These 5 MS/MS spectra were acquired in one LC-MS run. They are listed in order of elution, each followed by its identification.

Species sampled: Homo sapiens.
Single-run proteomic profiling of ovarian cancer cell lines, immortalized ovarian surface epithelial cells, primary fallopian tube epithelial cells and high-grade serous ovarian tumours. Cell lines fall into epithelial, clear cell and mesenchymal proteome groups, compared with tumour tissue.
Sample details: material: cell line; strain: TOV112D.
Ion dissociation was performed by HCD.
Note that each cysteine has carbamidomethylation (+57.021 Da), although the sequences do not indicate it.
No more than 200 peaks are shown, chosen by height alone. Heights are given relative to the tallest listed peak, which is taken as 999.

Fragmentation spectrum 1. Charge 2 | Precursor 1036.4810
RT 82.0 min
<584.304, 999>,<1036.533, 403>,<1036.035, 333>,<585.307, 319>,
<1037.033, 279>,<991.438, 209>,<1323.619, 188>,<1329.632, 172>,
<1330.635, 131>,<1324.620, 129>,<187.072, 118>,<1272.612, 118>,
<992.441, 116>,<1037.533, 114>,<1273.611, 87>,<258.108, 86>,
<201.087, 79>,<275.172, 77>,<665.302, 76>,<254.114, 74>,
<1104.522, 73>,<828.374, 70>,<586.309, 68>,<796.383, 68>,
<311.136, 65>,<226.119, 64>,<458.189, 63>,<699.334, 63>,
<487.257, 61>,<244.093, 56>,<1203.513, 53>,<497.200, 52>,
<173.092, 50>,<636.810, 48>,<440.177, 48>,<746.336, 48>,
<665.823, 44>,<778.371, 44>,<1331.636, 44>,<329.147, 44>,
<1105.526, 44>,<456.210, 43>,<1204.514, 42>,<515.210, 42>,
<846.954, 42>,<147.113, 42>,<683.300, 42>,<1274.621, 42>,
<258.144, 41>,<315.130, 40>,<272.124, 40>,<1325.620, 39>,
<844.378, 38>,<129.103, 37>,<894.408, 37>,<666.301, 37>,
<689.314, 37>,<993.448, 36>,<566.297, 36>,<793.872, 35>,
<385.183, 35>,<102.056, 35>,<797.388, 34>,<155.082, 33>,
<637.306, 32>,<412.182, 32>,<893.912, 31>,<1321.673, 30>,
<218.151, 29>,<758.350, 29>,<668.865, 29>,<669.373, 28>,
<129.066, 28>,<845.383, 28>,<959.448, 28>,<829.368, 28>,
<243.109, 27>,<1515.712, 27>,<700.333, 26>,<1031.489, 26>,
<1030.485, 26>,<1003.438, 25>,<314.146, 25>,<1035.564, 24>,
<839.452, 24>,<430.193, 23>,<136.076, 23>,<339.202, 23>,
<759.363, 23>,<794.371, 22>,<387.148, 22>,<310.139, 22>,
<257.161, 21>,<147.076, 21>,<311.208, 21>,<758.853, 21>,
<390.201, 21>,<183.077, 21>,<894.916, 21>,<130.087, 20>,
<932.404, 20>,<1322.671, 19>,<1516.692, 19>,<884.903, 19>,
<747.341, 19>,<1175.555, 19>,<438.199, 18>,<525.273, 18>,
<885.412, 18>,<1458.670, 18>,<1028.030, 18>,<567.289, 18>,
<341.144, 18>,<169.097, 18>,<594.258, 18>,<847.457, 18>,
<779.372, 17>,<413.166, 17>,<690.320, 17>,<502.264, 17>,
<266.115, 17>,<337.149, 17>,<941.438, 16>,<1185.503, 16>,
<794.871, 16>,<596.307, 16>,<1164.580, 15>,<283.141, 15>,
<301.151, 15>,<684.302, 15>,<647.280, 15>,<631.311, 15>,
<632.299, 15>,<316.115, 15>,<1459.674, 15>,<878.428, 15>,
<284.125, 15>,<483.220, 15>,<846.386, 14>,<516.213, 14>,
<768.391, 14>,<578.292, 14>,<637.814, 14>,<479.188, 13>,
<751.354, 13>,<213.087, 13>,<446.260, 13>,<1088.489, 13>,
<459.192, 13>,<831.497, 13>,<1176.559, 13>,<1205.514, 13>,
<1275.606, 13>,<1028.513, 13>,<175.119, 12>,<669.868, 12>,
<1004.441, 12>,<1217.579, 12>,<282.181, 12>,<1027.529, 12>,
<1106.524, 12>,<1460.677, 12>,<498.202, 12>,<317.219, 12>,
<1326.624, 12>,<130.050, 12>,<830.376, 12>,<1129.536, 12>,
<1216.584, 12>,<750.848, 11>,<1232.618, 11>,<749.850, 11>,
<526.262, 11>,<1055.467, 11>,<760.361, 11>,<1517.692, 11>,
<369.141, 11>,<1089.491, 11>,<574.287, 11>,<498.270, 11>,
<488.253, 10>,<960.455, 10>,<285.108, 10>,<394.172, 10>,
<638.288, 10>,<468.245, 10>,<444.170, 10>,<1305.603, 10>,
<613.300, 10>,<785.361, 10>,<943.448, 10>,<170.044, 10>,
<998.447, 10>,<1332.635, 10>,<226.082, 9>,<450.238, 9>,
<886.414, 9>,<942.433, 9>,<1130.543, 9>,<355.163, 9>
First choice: (+42.01)-DKEAAGEGPALYEDPPDQK
Probability: 90%
Other contenders: DK(+42.01)EAAGEGPALYEDPPDQK [5%]
The fragments leave the site open.
Neutral mass: 2070.947 Da
Residues whose order the peaks leave open: D1-K2, E3-A4
Fragment ions for the leading candidate: y1 at 147.113; y2 at 275.172; y3 at 390.201; y4 at 487.257; y5 at 584.304; y6 at 699.334; y7 at 828.374; y8 at 991.438; y9 at 1104.522; y10 at 1175.555; y11 at 1272.612; y11 2+ at 636.810; y12 at 1329.632; y13 at 1458.670; y14 2+ at 758.350; y15 2+ at 793.872; y17 2+ at 893.912; y1-H2O at 129.103; y1-NH3 at 130.087; y2-H2O at 257.161; y5-H2O at 566.297; y15-NH3 2+ at 785.361; y17-H2O 2+ at 884.903; a1 at 130.050; a2 at 258.144; AG internal at 129.066; GP internal at 155.082; PA internal at 169.097; EA-CO internal at 173.092; EA-H2O internal at 183.077; GE internal at 187.072; EA internal at 201.087; DP internal at 213.087; GPA internal at 226.119; DQ internal at 244.093; EAA-H2O internal at 254.114; AGE internal at 258.108; EGP-H2O internal at 266.115; EAA internal at 272.124; PAL internal at 282.181; EGP internal at 284.125; DPP internal at 310.139; AGEG internal at 315.130; EAAG internal at 329.147; GPAL internal at 339.202; PDQ internal at 341.144; EGPA internal at 355.163; PPDQ internal at 438.199; PALYE internal at 574.287; PALYED internal at 689.314; imm(E) at 102.056; imm(Y) at 136.076; y5 M+1 at 585.307; y5 M+2 at 586.309; y11 2+ M+1 at 637.306; PALYED internal M+1 at 690.320; y6 M+1 at 700.333; y14 2+ M+1 at 758.853; y15 2+ M+1 at 794.371; y15 2+ M+2 at 794.871; y17-H2O 2+ M+1 at 885.412; y17 2+ M+1 at 894.408; y17 2+ M+2 at 894.916; y8 M+1 at 992.441; y8 M+2 at 993.448; y9 M+1 at 1105.526; y9 M+2 at 1106.524; y10 M+1 at 1176.559; y11 M+1 at 1273.611; y11 M+2 at 1274.621; y12 M+1 at 1330.635; y12 M+2 at 1331.636; y12 M+3 at 1332.635; y13 M+1 at 1459.674; y13 M+2 at 1460.677

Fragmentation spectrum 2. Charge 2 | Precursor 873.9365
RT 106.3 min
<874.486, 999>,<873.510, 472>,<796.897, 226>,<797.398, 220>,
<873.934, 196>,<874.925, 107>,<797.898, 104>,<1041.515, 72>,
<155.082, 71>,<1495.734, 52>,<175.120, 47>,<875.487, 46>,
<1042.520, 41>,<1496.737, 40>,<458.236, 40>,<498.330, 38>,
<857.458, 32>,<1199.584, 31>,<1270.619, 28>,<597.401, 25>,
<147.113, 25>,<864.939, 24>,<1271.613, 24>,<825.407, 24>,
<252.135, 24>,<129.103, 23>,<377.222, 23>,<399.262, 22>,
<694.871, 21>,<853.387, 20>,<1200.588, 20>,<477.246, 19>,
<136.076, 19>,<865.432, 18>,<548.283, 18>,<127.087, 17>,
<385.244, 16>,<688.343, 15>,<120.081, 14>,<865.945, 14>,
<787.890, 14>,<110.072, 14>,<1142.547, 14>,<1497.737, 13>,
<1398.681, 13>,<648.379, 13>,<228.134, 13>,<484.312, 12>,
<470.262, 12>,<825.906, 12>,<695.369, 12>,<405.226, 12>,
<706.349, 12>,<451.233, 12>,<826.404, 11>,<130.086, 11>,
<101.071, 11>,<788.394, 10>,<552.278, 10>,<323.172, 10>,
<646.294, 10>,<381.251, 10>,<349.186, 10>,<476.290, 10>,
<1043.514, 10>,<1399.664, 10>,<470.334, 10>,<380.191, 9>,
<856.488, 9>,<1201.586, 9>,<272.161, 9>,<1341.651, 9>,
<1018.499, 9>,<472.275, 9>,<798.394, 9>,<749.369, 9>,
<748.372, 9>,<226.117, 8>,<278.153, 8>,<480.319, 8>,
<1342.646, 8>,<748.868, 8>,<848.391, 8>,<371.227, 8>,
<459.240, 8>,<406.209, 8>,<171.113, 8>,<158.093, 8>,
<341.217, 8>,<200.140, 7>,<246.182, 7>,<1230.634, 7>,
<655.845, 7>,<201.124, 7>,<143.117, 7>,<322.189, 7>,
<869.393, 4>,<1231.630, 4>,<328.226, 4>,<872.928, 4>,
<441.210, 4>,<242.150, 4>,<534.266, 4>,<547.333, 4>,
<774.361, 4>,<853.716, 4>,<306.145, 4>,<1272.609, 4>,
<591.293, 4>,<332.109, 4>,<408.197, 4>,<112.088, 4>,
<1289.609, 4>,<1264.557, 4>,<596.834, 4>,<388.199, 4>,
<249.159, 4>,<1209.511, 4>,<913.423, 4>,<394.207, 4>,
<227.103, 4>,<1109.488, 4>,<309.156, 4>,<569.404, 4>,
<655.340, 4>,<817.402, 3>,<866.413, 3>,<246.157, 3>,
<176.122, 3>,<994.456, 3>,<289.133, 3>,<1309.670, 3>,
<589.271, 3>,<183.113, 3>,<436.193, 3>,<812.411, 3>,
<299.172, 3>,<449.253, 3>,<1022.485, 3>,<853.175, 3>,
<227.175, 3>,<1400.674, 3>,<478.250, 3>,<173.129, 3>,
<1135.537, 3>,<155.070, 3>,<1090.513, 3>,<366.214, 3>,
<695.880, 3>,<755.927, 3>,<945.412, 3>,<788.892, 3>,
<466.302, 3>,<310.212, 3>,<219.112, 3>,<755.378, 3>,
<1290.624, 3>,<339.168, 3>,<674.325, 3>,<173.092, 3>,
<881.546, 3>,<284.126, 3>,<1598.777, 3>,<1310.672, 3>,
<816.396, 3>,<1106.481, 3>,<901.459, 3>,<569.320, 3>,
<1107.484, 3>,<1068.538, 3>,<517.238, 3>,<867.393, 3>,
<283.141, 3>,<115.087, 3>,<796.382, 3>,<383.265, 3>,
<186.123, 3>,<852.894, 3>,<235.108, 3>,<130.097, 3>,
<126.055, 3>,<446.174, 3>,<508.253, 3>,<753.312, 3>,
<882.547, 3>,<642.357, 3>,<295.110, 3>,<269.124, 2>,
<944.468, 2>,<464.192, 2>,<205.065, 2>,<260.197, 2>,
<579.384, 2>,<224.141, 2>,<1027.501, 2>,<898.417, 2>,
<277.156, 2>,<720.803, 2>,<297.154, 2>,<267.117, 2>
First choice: PGPPGAAGTPGLQGMPGER
Probability: 99%
Neutral mass: 1745.858 Da
Residues whose order the peaks leave open: G8-T9, G11-L12, P16-E18
Fragment ions: y1 at 175.120; y4 at 458.236; y5 at 589.271; y6 at 646.294; y7 at 774.361; y9 at 944.468; y10 at 1041.515; y12 at 1199.584; y13 at 1270.619; y14 at 1341.651; y15 at 1398.681; y16 at 1495.734; y16 2+ at 748.372; y17 2+ at 796.897; y18 2+ at 825.407; b2 at 155.082; b3 at 252.135; b4 at 349.186; b5 at 406.209; b6 at 477.246; b7 at 548.283; b9 at 706.349; y1-NH3 at 158.093; y4-NH3 at 441.210; y12-H2O 2+ at 591.293; y17-H2O 2+ at 787.890; y18-H2O 2+ at 816.396; b5-H2O at 388.199; b9-H2O at 688.343; a2 at 127.087; a3 at 224.141; a6 at 449.253; p 2+ at 873.934; GL-CO internal at 143.117; GL internal at 171.113; PGA internal at 226.117; LQ internal at 242.150; PGE internal at 284.126; PGAA internal at 297.154; GLQ internal at 299.172; GPPG internal at 309.156; PPGA internal at 323.172; PPGAA internal at 394.207; PPGAAG internal at 451.233; imm(Q) at 101.071; imm(R-NH3) at 112.088; y1 M+1 at 176.122; y4 M+1 at 459.240; b6 M+1 at 478.250; y16 2+ M+1 at 748.868; y16 2+ M+2 at 749.369; y17-H2O 2+ M+1 at 788.394; y17-H2O 2+ M+2 at 788.892; y17 2+ M+1 at 797.398; y17 2+ M+2 at 797.898; y17 2+ M+3 at 798.394; y18 2+ M+1 at 825.906; y18 2+ M+2 at 826.404; y10 M+1 at 1042.520; y10 M+2 at 1043.514; y12 M+1 at 1200.588; y12 M+2 at 1201.586; y13 M+1 at 1271.613; y13 M+2 at 1272.609; y14 M+1 at 1342.646; y16 M+1 at 1496.737; y16 M+2 at 1497.737

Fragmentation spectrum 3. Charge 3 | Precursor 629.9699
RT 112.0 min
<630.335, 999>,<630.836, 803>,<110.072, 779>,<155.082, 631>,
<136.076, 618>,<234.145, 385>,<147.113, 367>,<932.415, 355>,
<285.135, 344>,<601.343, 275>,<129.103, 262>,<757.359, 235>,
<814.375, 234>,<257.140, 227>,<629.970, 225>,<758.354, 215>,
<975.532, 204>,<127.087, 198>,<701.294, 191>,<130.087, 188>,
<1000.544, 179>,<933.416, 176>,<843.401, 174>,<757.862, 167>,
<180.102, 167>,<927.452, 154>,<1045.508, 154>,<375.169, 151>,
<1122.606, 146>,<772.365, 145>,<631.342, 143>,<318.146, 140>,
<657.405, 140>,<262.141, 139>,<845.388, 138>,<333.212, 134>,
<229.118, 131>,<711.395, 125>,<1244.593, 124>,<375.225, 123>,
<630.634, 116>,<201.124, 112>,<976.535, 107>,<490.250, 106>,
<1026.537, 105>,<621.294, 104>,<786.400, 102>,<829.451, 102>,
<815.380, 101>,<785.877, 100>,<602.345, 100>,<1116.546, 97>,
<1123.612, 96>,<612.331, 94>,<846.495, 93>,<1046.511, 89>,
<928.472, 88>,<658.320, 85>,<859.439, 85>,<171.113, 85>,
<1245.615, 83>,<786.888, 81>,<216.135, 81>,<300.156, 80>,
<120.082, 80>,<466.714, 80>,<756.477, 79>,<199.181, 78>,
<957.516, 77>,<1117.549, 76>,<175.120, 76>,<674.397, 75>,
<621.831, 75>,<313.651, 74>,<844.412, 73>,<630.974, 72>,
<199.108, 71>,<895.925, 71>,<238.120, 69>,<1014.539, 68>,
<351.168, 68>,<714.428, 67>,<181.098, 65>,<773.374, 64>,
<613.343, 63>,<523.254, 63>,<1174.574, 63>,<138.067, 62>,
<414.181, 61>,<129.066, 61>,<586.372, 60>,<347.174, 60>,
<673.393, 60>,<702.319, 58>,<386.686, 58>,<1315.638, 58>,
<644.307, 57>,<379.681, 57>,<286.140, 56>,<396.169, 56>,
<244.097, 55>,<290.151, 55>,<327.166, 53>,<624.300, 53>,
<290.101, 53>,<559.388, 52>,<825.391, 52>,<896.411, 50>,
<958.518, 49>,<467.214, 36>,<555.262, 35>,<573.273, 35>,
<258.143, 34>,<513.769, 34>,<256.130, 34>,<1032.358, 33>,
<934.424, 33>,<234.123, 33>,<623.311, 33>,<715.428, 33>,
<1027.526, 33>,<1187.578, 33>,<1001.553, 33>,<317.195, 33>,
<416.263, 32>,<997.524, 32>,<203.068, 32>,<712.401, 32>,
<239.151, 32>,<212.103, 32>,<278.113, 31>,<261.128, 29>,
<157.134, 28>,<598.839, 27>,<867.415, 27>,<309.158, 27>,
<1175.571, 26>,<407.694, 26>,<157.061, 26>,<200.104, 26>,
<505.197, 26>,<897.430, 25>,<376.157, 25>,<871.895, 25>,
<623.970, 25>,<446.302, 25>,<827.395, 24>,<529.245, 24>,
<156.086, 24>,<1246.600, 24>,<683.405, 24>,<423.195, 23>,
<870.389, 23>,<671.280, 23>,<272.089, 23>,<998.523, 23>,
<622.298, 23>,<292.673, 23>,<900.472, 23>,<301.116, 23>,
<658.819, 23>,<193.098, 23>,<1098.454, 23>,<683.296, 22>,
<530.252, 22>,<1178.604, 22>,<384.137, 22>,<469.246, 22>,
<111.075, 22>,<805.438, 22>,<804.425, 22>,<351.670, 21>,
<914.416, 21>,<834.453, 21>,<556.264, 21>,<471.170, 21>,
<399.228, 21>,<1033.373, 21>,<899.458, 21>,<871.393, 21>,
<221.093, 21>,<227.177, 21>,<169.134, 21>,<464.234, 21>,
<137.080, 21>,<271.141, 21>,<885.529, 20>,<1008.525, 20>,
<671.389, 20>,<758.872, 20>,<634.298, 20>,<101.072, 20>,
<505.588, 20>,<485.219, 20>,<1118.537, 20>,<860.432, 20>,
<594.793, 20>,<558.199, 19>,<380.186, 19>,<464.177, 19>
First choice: PGYGPTAGAAISSHMDIDK
Probability: 99%
Neutral mass: 1886.888 Da
Residues whose order the peaks leave open: P5-T6
Fragment ions: y1 at 147.113; y2 at 262.141; y3 at 375.225; y4 at 490.250; y5 at 621.294; y6 2+ at 379.681; y7 at 845.388; y7 2+ at 423.195; y8 at 932.415; y8 2+ at 466.714; y9 at 1045.508; y9 2+ at 523.254; y10 at 1116.546; y11 at 1187.578; y12 at 1244.593; y13 at 1315.638; y13 2+ at 658.320; y16 2+ at 785.877; y17 2+ at 867.415; y18 2+ at 895.925; b2 at 155.082; b3 at 318.146; b4 at 375.169; b6 at 573.273; b7 at 644.307; b9 at 772.365; b10 at 843.401; y1-H2O at 129.103; y1-NH3 at 130.087; y8-H2O at 914.416; b6-H2O at 555.262; b10-H2O at 825.391; a2 at 127.087; a3 at 290.151; a4 at 347.174; p-H2O 3+ at 623.970; p-NH3 3+ at 624.300; p 3+ at 629.970; AG-CO internal at 101.072; AG internal at 129.066; PT-CO internal at 171.113; PT-H2O internal at 181.098; GY-CO internal at 193.098; PT internal at 199.108; AGA internal at 200.104; IS internal at 201.124; GY internal at 221.093; DI internal at 229.118; GPT-H2O internal at 238.120; GPT internal at 256.130; AGAA internal at 271.141; GYG internal at 278.113; GPTA internal at 327.166; HMD internal at 384.137; SHMD internal at 471.170; imm(H) at 110.072; imm(Y) at 136.076; imm(H) M+1 at 111.075; imm(Y) M+1 at 137.080; b2 M+1 at 156.086; y6 2+ M+1 at 380.186; y8 2+ M+1 at 467.214; b6-H2O M+1 at 556.264; y5 M+1 at 622.298; y13 2+ M+1 at 658.819; b9 M+1 at 773.374; b10 M+1 at 844.412; y8 M+1 at 933.416; y8 M+2 at 934.424; y9 M+1 at 1046.511; y10 M+1 at 1117.549

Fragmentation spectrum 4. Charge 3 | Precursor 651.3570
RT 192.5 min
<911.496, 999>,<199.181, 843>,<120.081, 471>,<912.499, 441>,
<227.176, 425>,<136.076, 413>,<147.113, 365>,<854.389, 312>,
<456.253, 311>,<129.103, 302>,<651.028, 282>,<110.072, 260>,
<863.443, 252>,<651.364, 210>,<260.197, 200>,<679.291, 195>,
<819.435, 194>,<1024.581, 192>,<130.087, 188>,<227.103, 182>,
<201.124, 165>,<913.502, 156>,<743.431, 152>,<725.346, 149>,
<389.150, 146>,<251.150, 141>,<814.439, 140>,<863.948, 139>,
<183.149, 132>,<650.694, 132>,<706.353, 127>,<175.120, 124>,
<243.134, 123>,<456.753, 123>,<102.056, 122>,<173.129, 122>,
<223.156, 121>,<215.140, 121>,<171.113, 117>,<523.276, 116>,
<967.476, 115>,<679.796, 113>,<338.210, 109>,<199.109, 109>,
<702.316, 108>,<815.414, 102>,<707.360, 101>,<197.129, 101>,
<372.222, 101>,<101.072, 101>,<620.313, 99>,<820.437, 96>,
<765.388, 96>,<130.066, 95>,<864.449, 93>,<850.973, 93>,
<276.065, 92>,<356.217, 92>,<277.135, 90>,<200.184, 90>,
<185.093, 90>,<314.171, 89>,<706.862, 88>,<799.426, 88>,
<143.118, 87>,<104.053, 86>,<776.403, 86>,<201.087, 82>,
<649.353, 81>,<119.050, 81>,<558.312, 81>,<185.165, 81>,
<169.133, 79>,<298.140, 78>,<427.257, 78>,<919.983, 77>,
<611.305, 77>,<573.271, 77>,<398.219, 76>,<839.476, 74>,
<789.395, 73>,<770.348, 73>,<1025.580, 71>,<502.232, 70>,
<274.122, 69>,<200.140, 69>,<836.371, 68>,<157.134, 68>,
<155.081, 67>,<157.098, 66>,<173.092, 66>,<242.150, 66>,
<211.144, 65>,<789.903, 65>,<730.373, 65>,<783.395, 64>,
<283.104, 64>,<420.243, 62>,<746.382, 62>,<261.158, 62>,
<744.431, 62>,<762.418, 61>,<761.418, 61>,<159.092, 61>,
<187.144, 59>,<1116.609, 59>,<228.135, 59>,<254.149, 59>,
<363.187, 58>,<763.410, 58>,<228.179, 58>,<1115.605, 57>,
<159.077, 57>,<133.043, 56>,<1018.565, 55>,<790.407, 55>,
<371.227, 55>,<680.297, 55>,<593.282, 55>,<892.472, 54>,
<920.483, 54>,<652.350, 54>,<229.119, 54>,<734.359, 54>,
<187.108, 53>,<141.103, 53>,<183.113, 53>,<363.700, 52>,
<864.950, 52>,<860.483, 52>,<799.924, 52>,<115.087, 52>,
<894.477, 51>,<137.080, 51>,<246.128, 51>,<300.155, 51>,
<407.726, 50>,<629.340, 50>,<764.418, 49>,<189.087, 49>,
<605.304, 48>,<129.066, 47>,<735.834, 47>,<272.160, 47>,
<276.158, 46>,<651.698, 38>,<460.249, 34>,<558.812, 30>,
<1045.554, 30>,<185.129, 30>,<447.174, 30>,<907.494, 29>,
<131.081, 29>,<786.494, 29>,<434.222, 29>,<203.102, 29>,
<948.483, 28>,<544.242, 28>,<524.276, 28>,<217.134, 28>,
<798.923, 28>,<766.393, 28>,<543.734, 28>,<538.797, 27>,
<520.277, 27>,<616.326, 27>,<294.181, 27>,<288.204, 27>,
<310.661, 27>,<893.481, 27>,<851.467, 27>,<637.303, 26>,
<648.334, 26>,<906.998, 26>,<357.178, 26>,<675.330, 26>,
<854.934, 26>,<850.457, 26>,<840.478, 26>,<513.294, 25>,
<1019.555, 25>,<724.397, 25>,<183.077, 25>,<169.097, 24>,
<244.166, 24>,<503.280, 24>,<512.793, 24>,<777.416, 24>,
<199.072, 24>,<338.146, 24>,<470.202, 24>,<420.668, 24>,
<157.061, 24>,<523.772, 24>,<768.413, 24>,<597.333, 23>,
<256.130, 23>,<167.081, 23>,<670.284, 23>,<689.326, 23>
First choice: LLEALDCILPPTRPTDK
Probability: 99%
Neutral mass: 1951.049 Da
Residues whose order the peaks leave open: L5-D6, C7-I8, P11-R13, T15-D16
Fragment ions: y1 at 147.113; y3 at 363.187; y4 at 460.249; y7 at 814.439; y7 2+ at 407.726; y8 at 911.496; y8 2+ at 456.253; y9 at 1024.581; y9 2+ at 512.793; y11 2+ at 649.353; y13 2+ at 763.410; y14 2+ at 798.923; y15 2+ at 863.443; y16 2+ at 919.983; b2 at 227.176; b3 at 356.217; b4 at 427.257; y1-H2O at 129.103; y1-NH3 at 130.087; y3-H2O 2+ at 173.092; y8-NH3 at 894.477; y15-NH3 2+ at 854.934; b3-H2O at 338.210; a2 at 199.181; ALD internal at 300.155; LEA internal at 314.171; LDC internal at 389.150; LDCI internal at 502.232; imm(E) at 102.056; imm(C(cam)) at 133.043; a2 M+1 at 200.184; b2 M+1 at 228.179; y8 2+ M+1 at 456.753; y9 2+ M+1 at 513.294; y15 2+ M+1 at 863.948; y15 2+ M+2 at 864.449; y15 2+ M+3 at 864.950; y8 M+1 at 912.499; y8 M+2 at 913.502; y16 2+ M+1 at 920.483; y9 M+1 at 1025.580

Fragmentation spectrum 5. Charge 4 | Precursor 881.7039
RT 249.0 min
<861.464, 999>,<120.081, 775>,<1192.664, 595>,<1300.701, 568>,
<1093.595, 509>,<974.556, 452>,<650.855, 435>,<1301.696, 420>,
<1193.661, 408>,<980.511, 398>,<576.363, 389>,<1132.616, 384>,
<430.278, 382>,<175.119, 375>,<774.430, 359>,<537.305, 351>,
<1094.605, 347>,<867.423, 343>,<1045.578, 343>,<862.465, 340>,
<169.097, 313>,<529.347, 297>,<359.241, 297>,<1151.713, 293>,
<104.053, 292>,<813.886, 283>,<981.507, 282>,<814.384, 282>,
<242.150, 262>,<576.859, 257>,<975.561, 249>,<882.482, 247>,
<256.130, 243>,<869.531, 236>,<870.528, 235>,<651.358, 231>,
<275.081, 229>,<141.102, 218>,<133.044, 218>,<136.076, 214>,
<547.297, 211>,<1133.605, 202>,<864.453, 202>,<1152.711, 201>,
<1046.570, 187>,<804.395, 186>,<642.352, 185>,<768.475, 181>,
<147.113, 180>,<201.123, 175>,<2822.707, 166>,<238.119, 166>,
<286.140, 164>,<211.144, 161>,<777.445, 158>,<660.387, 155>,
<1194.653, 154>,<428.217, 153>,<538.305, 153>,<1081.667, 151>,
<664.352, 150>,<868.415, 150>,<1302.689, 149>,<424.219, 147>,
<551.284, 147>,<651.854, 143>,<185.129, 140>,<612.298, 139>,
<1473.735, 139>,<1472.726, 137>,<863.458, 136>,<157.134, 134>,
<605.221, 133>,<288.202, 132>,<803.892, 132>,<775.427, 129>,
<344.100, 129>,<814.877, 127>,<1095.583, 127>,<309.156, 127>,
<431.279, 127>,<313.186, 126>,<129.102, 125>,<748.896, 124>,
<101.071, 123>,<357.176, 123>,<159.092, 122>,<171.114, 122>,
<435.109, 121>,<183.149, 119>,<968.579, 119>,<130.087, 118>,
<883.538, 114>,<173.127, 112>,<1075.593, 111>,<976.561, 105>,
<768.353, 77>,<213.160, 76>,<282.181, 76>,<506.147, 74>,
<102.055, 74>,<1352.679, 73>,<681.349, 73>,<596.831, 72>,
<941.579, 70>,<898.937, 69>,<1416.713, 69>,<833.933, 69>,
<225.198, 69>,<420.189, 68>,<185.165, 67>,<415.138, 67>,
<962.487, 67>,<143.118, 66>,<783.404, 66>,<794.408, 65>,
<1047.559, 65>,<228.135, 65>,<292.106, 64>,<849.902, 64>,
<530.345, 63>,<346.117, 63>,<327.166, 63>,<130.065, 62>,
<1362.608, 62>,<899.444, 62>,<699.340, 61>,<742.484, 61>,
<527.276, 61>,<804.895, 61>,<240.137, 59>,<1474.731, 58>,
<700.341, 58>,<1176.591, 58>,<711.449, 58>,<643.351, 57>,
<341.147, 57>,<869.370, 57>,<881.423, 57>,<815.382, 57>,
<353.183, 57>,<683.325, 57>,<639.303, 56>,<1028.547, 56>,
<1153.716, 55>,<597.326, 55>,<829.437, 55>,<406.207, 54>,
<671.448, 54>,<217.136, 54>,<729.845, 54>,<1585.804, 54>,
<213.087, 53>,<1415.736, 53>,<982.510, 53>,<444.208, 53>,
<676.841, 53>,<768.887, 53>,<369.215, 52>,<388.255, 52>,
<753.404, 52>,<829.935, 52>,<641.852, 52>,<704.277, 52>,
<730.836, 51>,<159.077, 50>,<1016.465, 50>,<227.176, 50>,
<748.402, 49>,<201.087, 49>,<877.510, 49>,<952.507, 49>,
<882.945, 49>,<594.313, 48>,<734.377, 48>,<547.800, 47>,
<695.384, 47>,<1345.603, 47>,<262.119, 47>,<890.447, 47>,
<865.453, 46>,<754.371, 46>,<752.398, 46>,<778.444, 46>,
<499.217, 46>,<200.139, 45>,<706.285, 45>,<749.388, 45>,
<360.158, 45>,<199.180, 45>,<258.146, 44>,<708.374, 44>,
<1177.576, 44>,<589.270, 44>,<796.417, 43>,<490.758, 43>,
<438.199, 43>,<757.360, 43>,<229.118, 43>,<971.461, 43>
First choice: PAPSALGSADLLVCNCAVAALGDPASALSNMVAALR
Probability: 95%
Neutral mass: 3522.786 Da
Residues whose order the peaks leave open: P1-A2, P3-S4, G7-S8, N15-V18, A19-G22, P24-A25
Fragment ions: y1 at 175.119; y2 at 288.202; y3 at 359.241; y4 at 430.278; y5 at 529.347; y6 at 660.387; y7 at 774.430; y8 at 861.464; y9 at 974.556; y10 at 1045.578; y11 at 1132.616; y13 at 1300.701; y13 2+ at 650.855; y14 at 1415.736; y14 2+ at 708.374; y18 2+ at 864.453; b2 at 169.097; b4 at 353.183; b5 at 424.219; b6 at 537.305; b8 at 681.349; b9 at 752.398; b10 at 867.423; b11 at 980.511; b12 at 1093.595; b13 at 1192.664; b14 at 1352.679; y10-NH3 at 1028.547; y13-H2O 2+ at 641.852; y13-NH3 2+ at 642.352; b5-H2O at 406.207; b9-H2O at 734.377; b11-H2O at 962.487; b12-H2O at 1075.593; a2 at 141.102; a11 at 952.507; LG-CO internal at 143.118; AL-CO internal at 157.134; SA internal at 159.077; LG internal at 171.114; LS-CO internal at 173.127; AL internal at 185.129; LV-CO internal at 185.165; LL-CO internal at 199.180; LS internal at 201.123; DP internal at 213.087; LV internal at 213.160; LL internal at 227.176; DL internal at 229.118; APS-H2O internal at 238.119; LGS-H2O internal at 240.137; ALG internal at 242.150; APS internal at 256.130; LGS internal at 258.146; CN internal at 275.081; LGD internal at 286.140; AVAA internal at 313.186; APSA internal at 327.166; GDPA internal at 341.147; NCA internal at 346.117; ALGD internal at 357.176; PSAL internal at 369.215; CNC internal at 435.109; CNCA internal at 506.147; imm(M) at 104.053; imm(C(cam)) at 133.044; y4 M+1 at 431.279; b6 M+1 at 538.305; y13 2+ M+1 at 651.358; y7 M+1 at 775.427; y8 M+1 at 862.465; y9 M+1 at 975.561; y9 M+2 at 976.561; b11 M+1 at 981.507; b11 M+2 at 982.510; b12 M+1 at 1094.605; b13 M+1 at 1193.661; y13 M+1 at 1301.696; y13 M+2 at 1302.689